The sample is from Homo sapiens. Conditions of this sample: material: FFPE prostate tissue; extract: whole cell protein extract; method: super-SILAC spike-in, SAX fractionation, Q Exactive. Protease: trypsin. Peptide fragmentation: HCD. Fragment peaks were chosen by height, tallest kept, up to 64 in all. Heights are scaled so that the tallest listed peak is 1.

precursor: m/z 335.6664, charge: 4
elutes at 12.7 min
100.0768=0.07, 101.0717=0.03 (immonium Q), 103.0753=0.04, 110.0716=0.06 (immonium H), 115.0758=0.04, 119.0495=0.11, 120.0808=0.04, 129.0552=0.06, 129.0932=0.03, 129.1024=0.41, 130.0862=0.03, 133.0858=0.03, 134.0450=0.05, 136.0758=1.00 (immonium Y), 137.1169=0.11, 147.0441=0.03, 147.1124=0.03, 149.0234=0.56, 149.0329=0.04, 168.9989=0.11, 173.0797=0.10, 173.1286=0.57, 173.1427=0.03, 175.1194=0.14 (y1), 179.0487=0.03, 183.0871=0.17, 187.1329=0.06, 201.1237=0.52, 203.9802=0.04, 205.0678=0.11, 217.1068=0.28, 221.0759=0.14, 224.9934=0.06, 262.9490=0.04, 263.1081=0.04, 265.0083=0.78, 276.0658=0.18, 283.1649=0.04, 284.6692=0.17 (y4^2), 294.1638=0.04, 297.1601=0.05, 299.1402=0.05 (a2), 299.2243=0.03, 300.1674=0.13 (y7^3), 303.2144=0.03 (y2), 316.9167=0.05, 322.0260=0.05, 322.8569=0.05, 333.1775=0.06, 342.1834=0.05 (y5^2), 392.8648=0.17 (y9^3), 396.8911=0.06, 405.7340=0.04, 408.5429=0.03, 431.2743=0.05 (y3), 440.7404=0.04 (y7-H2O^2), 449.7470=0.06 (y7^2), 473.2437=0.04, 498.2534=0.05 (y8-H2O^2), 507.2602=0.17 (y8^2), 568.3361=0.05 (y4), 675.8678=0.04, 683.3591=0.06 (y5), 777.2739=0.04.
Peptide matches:
  YYDSKN(deam)HQKR | 99%
Modified residues: deamidation on N6 | Formula: C58H86N18O19 | Error: +3.6 ppm | Bond coverage: 8 of 9 | Source protein: Exocyst complex component 5 (EXOC5, O00471) | Neutral mass: 1338.636 Da | Residues whose order the peaks leave open: S4-K5